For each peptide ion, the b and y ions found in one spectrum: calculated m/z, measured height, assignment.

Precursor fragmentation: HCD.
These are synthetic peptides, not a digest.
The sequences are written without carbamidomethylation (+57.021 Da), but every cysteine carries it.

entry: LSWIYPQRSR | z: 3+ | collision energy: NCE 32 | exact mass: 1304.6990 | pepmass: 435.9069
mass/charge | INTENSITY | annotation
:--- | :--- | :---
175.119 | 80 | y1
201.123 | 100 | b2
262.151 | 20 | y2
322.185 | 220 | y5 2+
387.203 | 60 | b3
403.717 | 400 | y6 2+
460.259 | 540 | y7 2+
546.311 | 10 | y4
553.299 | 740 | y8 2+
596.815 | 1000 | y9 2+
643.363 | 160 | y5
806.427 | 80 | y6
919.511 | 20 | y7
//

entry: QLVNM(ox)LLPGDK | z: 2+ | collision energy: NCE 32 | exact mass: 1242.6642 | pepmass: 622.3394
mass/charge | INTENSITY | annotation
:--- | :--- | :---
147.113 | 50 | y1
242.150 | 100 | b2
262.140 | 60 | y2
319.161 | 70 | y3
341.218 | 60 | b3
416.214 | 1000 | y4
452.234 | 20 | y8 2+
529.298 | 140 | y5
642.382 | 90 | y6
715.381 | 100 | b6
789.417 | 60 | y7
903.460 | 140 | y8
1002.529 | 140 | y9
1115.613 | 40 | y10
//

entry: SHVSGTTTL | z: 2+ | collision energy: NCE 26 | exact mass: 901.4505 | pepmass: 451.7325
mass/charge | INTENSITY | annotation
:--- | :--- | :---
132.102 | 1000 | y1
225.098 | 420 | b2
233.150 | 830 | y2
324.167 | 350 | b3
334.197 | 50 | y3
411.199 | 90 | b4
468.220 | 60 | b5
569.268 | 360 | b6
670.315 | 520 | b7
771.363 | 490 | b8
//

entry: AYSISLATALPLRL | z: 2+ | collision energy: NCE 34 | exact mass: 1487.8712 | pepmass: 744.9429
mass/charge | INTENSITY | annotation
:--- | :--- | :---
235.108 | 350 | b2
288.203 | 40 | y2
322.140 | 340 | b3
401.287 | 10 | y3
435.224 | 30 | b4
498.340 | 790 | y4
522.256 | 40 | b5
611.424 | 370 | y5
635.340 | 10 | b6
682.461 | 320 | y6
783.509 | 730 | y7
854.546 | 1000 | y8
967.630 | 440 | y9
1054.662 | 960 | y10
1167.746 | 140 | y11
1254.778 | 290 | y12
//

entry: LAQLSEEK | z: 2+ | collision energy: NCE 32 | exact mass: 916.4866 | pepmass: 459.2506
mass/charge | INTENSITY | annotation
:--- | :--- | :---
147.113 | 160 | y1
185.128 | 590 | b2
246.619 | 20 | y4 2+
276.155 | 390 | y2
313.187 | 270 | b3
367.190 | 40 | y6 2+
402.709 | 20 | y7 2+
405.198 | 140 | y3
426.271 | 10 | b4
492.230 | 840 | y4
605.314 | 830 | y5
733.373 | 740 | y6
804.410 | 1000 | y7
//

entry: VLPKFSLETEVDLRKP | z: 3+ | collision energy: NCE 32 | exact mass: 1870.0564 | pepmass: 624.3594
mass/charge | INTENSITY | annotation
:--- | :--- | :---
116.071 | 470 | y1
213.160 | 360 | b2
244.166 | 90 | y2
364.227 | 230 | y6 2+
400.267 | 110 | y3
479.272 | 210 | y8 2+
513.351 | 360 | y4
628.378 | 620 | y5
643.851 | 100 | y11 2+
717.385 | 320 | y12 2+
727.446 | 330 | y6
781.433 | 390 | y13 2+
829.959 | 1000 | y14 2+
856.489 | 160 | y7
957.536 | 330 | y8
1086.579 | 110 | y9
//

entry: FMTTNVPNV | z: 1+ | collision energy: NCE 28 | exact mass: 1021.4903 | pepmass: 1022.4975
mass/charge | INTENSITY | annotation
:--- | :--- | :---
232.129 | 80 | y2
279.116 | 110 | b2
329.182 | 900 | y3
380.164 | 90 | b3
428.250 | 180 | y4
481.212 | 30 | b4
595.254 | 280 | b5
694.323 | 1000 | b6
791.376 | 20 | b7
//

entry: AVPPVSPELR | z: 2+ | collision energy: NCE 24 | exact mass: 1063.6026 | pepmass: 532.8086
mass/charge | INTENSITY | annotation
:--- | :--- | :---
399.229 | 20 | y7 2+
447.756 | 1000 | y8 2+
797.452 | 20 | y7
894.504 | 20 | y8
//

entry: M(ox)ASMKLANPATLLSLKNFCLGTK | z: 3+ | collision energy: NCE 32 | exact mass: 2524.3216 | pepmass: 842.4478
mass/charge | INTENSITY | annotation
:--- | :--- | :---
147.113 | 213 | y1
219.080 | 623 | b2
248.160 | 131 | y2
305.182 | 328 | y3
306.112 | 262 | b3
418.266 | 148 | y4
432.209 | 115 | b8 2+
437.152 | 82 | b4
480.736 | 229 | b9 2+
484.255 | 180 | y8 2+
516.254 | 312 | b10 2+
565.247 | 49 | b5
566.778 | 524 | b11 2+
578.297 | 229 | y5
584.313 | 213 | y10 2+
623.320 | 115 | b12 2+
640.855 | 197 | y11 2+
678.331 | 148 | b6
697.397 | 312 | y12 2+
725.365 | 229 | y6
747.921 | 115 | y13 2+
749.368 | 197 | b7
831.966 | 361 | y15 2+
839.408 | 705 | y7
863.411 | 754 | b8
888.987 | 180 | y16 2+
924.506 | 361 | y17 2+
967.503 | 721 | y8
974.523 | 66 | b18 2+
981.048 | 475 | y18 2+
1031.501 | 115 | b10
1045.096 | 295 | y19 2+
1080.587 | 377 | y9
1110.616 | 180 | y20 2+
1111.081 | 131 | b20 2+
1132.549 | 180 | b11
1154.132 | 131 | y21 2+
1167.619 | 1000 | y10
1245.633 | 115 | b12
1280.703 | 558 | y11
1358.717 | 82 | b13
1393.787 | 246 | y12
1494.835 | 213 | y13
1565.872 | 49 | y14
1662.925 | 148 | y15
//